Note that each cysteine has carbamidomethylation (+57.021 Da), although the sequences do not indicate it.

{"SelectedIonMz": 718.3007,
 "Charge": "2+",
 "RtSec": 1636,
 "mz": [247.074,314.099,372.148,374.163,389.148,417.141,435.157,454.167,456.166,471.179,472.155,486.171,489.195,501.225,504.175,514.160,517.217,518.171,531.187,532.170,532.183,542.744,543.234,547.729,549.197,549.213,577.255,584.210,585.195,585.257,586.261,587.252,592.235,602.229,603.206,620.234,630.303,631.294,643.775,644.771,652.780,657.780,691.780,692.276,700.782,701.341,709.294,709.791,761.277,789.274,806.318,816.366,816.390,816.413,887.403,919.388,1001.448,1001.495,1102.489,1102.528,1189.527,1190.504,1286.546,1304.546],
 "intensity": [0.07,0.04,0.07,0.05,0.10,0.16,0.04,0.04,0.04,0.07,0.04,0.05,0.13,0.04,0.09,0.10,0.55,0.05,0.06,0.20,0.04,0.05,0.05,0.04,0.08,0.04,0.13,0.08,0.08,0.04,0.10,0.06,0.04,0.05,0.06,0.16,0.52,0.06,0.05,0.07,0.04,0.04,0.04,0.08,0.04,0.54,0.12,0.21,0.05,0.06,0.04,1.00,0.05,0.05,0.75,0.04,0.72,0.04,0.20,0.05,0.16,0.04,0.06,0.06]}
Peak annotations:
816.366  y6+
887.403  y7+
1001.448  y8+
517.217  y3+
701.341  y5+
630.303  y4+
709.791  prec-NH3++
1102.489  y9+
532.170  b5-NH3+
1189.527  y10+
417.141  b4-H2O+
620.234  b6+
709.294  prec-H2O++
586.261  y10-H2O++
549.197  b5+
372.148  internal NADA
247.074  b2+
531.187  b5-H2O+
1304.546  y11+
603.206  b6-NH3+
1286.546  y11-H2O+
789.274  b8-NH3+
643.775  y11-H2O++
543.234  y9-NH3++
602.229  b6-H2O+
542.744  y9-H2O++
435.157  b4+
652.780  y11++
592.235  a6+
919.388  b9+
501.225  y8++
Top candidate: MDSTNADALY[Phospho]VR - firm, 99%
Modifications: phosphorylation on Y10 | Theoretical neutral mass: 1434.5850 Da | Precursor error: +1.3 ppm | Share of listed intensity explained: 76% | Cleavages seen: 9 of 11 | Protein: DnaJ homolog subfamily C member 7 (DNAJC7, Q99615) | Order taken from the database: Y10-R12

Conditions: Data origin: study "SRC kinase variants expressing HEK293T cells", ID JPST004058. This one is from Homo sapiens. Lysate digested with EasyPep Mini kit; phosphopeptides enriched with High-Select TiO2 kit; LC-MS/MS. Experimental condition: strain: HEK293T; material: cell lysate; extract: TiO2 phosphopeptide enrichment. Proteolytic enzyme: trypsin.